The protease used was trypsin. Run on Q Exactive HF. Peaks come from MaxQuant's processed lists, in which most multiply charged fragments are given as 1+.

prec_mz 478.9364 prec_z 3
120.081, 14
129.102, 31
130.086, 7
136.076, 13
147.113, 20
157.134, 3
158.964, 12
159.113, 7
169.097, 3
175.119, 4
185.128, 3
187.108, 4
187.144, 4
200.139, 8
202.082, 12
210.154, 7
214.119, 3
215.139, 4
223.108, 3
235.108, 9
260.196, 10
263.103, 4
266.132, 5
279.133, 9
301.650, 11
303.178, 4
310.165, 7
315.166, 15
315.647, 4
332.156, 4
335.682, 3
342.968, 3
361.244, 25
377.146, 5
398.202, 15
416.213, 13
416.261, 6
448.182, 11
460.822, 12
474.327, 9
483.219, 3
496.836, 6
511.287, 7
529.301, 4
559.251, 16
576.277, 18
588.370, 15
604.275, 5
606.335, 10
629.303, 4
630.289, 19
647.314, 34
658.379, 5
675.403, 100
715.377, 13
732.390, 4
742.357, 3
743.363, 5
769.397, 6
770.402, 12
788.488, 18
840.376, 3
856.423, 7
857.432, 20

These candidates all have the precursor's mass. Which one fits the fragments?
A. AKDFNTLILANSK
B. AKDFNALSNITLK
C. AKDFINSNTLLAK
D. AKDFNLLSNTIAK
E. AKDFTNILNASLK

(B)
Count the b and y ions that match: 4 for A, 11 for B, 3 for C, 4 for D and 4 for E.

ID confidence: 0.99
Peak assignments: immonium F at 120.081, y1-H2O at 129.102, y1-NH3 at 130.086, y1 at 147.113, AL-CO internal at 157.134, AL internal at 185.128, IT-CO internal at 187.144, b2 at 200.139, SN internal at 202.082, IT internal at 215.139, b4-NH3 2+ at 223.108, DF-CO internal at 235.108, y2 at 260.196, DF internal at 263.103, b3 at 315.166, b6-NH3 2+ at 315.647, y3 at 361.244, DFN internal at 377.146, SNIT internal at 416.213, DFNA internal at 448.182, y4 at 474.327, b5-NH3 at 559.251, b5 at 576.277, y5 at 588.370, b6-H2O at 629.303, b6-NH3 at 630.289, b6 at 647.314, y6-NH3 at 658.379, y6 at 675.403, y7 at 788.488